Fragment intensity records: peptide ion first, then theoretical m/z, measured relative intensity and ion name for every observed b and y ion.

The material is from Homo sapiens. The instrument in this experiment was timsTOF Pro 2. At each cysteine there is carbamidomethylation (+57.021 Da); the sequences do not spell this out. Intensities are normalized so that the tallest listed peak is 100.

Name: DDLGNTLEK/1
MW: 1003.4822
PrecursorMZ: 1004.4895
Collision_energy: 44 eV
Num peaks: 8
490.287 44 y4
604.330 100 y5
616.257 72 b6
661.352 65 y6
729.341 58 b7
774.436 59 y7
858.384 54 b8
889.463 76 y8

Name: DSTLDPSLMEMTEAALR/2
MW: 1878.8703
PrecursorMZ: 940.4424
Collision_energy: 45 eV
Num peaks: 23
288.203 9 y2
304.114 34 b3
359.240 16 y3
417.198 20 b4
430.277 27 y4
532.225 65 b5
559.320 18 y5
629.278 23 b6
660.367 100 y6
716.310 20 b7
791.408 43 y7
829.394 23 b8
920.451 82 y8
960.434 23 b9
1051.491 47 y9
1089.477 12 b10
1164.575 26 y10
1220.517 7 b11
1251.607 33 y11
1348.660 79 y12
1463.687 22 y13
1521.645 10 b14
1576.771 13 y14

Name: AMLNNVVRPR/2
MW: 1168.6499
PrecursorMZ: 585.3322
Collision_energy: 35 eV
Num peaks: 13
272.172 43 y2
316.169 65 b3
430.212 43 b4
527.341 47 y4
544.255 54 b5
626.410 100 y5
643.323 58 b6
740.453 44 y6
854.495 93 y7
898.493 36 b8
967.580 49 y8
995.545 38 b9
1098.620 36 y9

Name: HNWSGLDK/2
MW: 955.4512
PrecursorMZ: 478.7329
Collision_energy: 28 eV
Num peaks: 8
432.245 69 y4
438.188 80 b3
519.277 47 y5
582.242 100 b5
695.326 24 b6
705.357 51 y6
810.353 80 b7
819.400 65 y7

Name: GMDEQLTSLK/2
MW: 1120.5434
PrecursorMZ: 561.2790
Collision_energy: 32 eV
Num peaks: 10
304.096 70 b3
347.229 53 y3
448.277 81 y4
561.197 30 b5
561.361 40 y5
689.419 71 y6
775.329 55 b7
818.462 100 y7
933.489 59 y8
975.445 96 b9

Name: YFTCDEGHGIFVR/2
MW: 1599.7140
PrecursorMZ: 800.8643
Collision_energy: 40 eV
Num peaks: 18
274.187 38 y2
311.139 69 b2
412.187 39 b3
421.256 25 y3
534.340 56 y4
591.361 100 y5
687.244 21 b5
728.420 32 y6
785.442 20 y7
816.287 18 b6
873.308 29 b7
914.484 78 y8
1010.367 18 b8
1029.511 55 y9
1067.389 33 b9
1180.473 50 b10
1189.542 31 y10
1290.590 23 y11

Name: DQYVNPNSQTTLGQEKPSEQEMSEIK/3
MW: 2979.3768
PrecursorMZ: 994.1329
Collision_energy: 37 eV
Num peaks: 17
244.093 22 b2
389.239 23 y3
407.156 85 b3
506.225 33 b4
589.274 34 y10^2+
607.312 14 y5
620.267 30 b5
717.843 38 y12^2+
967.972 26 y17^2+
993.456 24 y8
994.471 100 b18^2+
1075.518 49 y19^2+
1132.539 26 y20^2+
1181.066 26 y21^2+
1238.087 38 y22^2+
1287.621 20 y23^2+
1361.633 8 b12

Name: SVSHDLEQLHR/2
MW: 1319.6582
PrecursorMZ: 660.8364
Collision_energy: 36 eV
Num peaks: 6
411.199 71 b4
682.363 50 y5
795.447 75 y6
910.474 55 y7
1047.533 100 y8
1134.565 62 y9

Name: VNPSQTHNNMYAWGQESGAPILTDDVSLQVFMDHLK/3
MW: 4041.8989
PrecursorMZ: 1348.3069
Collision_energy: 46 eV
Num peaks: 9
643.323 39 y5
790.392 98 y6
878.411 39 b8
889.460 33 y7
992.454 94 b9
1001.429 86 b18^2+
1050.046 100 y19^2+
1286.558 67 b11
1343.663 75 y24^2+

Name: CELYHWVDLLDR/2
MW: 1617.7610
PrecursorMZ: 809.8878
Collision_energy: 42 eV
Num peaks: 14
290.081 51 b2
403.165 95 b3
516.314 73 y4
631.341 25 y5
703.287 34 b5
730.409 52 y6
889.366 43 b6
916.489 38 y7
988.435 59 b7
1053.548 100 y8
1103.462 40 b8
1216.611 34 y9
1329.630 47 b10
1444.657 39 b11

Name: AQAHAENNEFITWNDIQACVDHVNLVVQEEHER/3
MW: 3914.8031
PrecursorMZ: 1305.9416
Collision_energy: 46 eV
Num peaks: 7
441.220 91 y3
479.236 49 b5
570.263 32 y4
608.279 84 b6
827.364 56 y6
1027.472 35 b18^2+
1225.560 100 b11